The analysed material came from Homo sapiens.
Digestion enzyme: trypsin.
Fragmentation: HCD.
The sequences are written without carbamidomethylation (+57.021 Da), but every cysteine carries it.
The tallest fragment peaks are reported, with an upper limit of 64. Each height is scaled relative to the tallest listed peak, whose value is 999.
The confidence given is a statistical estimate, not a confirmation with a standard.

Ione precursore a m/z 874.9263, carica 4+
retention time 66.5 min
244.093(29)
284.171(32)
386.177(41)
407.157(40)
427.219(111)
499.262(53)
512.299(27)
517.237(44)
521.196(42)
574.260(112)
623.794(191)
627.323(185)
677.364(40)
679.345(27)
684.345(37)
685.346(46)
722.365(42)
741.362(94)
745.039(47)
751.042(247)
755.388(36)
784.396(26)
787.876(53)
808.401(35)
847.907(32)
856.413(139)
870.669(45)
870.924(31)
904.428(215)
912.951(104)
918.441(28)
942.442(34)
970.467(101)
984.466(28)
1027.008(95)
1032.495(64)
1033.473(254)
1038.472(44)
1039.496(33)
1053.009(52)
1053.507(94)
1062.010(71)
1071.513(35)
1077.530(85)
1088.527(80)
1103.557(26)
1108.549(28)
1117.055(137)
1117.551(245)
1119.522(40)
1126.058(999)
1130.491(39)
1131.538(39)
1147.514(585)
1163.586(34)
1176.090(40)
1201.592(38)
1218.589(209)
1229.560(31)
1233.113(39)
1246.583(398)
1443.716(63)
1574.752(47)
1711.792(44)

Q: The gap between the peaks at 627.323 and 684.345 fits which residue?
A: A difference of 57.022 is observed; it matches glycine (G), residue mass 57.021.

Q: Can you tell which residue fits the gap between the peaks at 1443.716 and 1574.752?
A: The gap amounts to 131.036; the matching residue is methionine (M) at residue mass 131.040.

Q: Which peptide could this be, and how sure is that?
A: DNRIQGGYENVPTIDIHMNQIGFEREWHK (0.99)

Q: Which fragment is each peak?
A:
- internal EN, 244.09
- y2, 284.17
- b3, 386.18
- internal YEN, 407.16
- internal PTID, 427.22
- b4, 499.26
- b9²⁺, 517.24
- b10²⁺, 574.26
- b11²⁺, 623.79
- b5, 627.32
- internal PTIDIH, 677.36
- b6, 684.35
- y11²⁺, 722.37
- b7, 741.36
- y18³⁺, 751.04
- y5, 755.39
- y12²⁺, 787.88
- y13-NH3²⁺, 847.91
- y13²⁺, 856.41
- p-NH3⁴⁺, 870.67
- p-NH3⁴⁺ isotope, 870.92
- b8, 904.43
- y14²⁺, 912.95
- y15²⁺, 970.47
- y16²⁺, 1027.01
- b9, 1033.47
- y8-NH3, 1071.51
- y17²⁺, 1077.53
- y8, 1088.53
- y18-H2O²⁺, 1117.06
- y18-H2O²⁺ isotope, 1117.55
- a10, 1119.52
- y18²⁺, 1126.06
- b10-NH3, 1130.49
- b10, 1147.51
- a11, 1218.59
- b11-NH3, 1229.56
- b11, 1246.58
- y11, 1443.72
- y12, 1574.75